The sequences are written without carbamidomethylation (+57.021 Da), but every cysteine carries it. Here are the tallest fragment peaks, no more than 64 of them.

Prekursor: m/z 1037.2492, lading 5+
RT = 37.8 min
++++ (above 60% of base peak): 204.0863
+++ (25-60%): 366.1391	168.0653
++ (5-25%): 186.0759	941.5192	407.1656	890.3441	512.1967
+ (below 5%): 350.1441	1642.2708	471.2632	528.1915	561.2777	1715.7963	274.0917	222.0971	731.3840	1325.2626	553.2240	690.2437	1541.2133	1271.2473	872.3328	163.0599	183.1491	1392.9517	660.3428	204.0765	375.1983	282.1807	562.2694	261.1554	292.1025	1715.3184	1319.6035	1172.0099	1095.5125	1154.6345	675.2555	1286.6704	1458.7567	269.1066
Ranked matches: none found
Observed mass: 5181.210 Da

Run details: The proteins were cleaved with trypsin. Dissociation method: HCD.